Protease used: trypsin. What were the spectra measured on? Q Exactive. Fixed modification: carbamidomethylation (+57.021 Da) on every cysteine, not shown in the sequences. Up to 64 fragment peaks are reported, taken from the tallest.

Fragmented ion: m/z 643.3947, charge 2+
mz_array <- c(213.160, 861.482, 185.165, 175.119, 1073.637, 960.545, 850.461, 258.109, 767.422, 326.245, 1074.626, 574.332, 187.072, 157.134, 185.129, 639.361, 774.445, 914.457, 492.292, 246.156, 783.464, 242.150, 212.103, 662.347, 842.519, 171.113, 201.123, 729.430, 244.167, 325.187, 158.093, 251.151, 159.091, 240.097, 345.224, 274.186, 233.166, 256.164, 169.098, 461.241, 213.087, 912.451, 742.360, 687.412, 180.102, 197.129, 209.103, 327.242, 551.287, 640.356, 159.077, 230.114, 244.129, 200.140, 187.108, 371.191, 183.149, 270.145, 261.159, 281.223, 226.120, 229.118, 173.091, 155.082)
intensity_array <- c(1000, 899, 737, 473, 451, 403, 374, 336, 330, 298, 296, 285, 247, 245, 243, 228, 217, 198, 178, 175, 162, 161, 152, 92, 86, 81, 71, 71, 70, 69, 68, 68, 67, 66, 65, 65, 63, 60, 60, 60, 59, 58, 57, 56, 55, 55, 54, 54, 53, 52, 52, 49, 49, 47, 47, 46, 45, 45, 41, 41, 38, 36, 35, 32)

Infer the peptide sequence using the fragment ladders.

A neutral mass of 1284.775 Da follows from the precursor at m/z 643.3947 with charge 2+.

We read the y series from the C-terminus, starting from water plus a proton (19.018):
y1 175.119: +156.101 = R
y2 246.156: +71.037 = A
y4 461.241: +215.085 = possibly N + T, or Q + S
y5 574.332: +113.091 = L/I
y6 687.412: +113.080 = L/I
y7 774.445: +87.033 = S
y8 861.482: +87.037 = S
y9 960.545: +99.063 = V
y10 1073.637: +113.092 = L/I
Remainder from the last y ion to MH+: 212.15 = possibly L/I + V

b ladder as read from the N-terminus, with a proton (1.007) as the base:
b2 213.160: +212.153 = possibly L/I + V
b3 326.245: +113.085 = L/I

Putting the steps together: (212.153 Da)LVSSLL(215.085 Da)AR. This is not a full sequence. Mass does not tell L from I, so L stands for either.

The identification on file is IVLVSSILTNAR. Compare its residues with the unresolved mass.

212.153 Da is IV, whose residues add up to 212.152.
215.085 Da is TN, whose residues add up to 215.091.
Whole peptide: calculated 1284.777 Da, measured 1284.775.

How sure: 0.99
Peak labels: 158.093: y1-NH3, 169.098: internal VS-H2O, 175.119: y1, 185.165: a2, 187.108: internal VS, 201.123: internal SI, 213.160: b2, 246.156: y2, 326.245: b3, 461.241: y4, 574.332: y5, 687.412: y6, 774.445: y7, 861.482: y8, 960.545: y9, 1073.637: y10